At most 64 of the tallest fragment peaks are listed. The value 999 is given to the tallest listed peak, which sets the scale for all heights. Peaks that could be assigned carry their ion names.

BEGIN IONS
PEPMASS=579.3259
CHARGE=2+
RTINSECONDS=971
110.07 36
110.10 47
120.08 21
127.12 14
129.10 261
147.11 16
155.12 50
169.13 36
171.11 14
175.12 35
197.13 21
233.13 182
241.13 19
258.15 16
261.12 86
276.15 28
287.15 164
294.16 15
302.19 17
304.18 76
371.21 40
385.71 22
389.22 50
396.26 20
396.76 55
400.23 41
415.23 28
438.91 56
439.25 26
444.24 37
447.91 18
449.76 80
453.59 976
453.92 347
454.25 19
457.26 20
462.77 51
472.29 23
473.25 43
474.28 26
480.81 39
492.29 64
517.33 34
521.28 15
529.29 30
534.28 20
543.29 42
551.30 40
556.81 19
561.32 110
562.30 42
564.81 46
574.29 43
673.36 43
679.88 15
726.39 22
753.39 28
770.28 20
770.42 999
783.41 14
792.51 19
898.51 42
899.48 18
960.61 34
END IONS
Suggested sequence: not identified

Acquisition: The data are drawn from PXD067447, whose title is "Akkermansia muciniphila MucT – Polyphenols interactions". Source species: Akkermansia muciniphila ATCC BAA-835. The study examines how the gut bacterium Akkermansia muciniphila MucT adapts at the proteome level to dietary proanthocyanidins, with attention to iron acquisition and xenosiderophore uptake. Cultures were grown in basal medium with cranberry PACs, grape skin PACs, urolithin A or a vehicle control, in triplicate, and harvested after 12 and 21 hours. Sample details: strain: MucT (ATCC BAA-835); material: cells; medium: basal medium; treatment: vehicle control; time: 12 h. Peptides were produced with trypsin as the protease. Instrument and fragmentation method: Orbitrap Exploris 480, HCD.